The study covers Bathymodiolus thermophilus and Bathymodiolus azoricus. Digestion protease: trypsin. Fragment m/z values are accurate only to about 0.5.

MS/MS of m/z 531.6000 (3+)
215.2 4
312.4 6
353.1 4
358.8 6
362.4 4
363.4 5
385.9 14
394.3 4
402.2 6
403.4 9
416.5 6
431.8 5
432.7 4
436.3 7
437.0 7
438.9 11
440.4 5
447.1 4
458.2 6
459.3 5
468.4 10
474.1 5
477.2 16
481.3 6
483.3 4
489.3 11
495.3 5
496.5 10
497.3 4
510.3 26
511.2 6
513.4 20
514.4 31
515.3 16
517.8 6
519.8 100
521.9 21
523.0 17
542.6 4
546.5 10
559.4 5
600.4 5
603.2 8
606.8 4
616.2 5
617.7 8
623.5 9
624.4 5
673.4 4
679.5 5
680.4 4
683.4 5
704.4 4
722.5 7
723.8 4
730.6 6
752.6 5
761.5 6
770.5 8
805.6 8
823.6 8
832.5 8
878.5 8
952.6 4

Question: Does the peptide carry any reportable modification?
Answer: Nope.

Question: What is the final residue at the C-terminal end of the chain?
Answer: K, that is, lysine.

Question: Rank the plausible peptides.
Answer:
* AGTEVTYTFIFSEK - 99%

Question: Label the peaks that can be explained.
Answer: y3 = 363.4, y4 = 510.3, y5 = 623.5, y6 = 770.5, y6²⁺ = 385.9, y7²⁺ = 436.3, y13²⁺ = 761.5, b5 = 458.2, b6 = 559.4, b7 = 722.5, b8 = 823.6, b8-H2O = 805.6, b8-H2O²⁺ = 403.4, y4 isotope = 511.2, y5 isotope = 624.4

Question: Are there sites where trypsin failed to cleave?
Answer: Missed sites: 0.

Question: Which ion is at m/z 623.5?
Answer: The m/z 623.5 peak is y5, meaning the last 5 residues (IFSEK), charge 1+.

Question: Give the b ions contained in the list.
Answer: b5, b6, b7 and b8.

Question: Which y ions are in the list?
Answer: y3, y4, y5, y6, y7 and y13.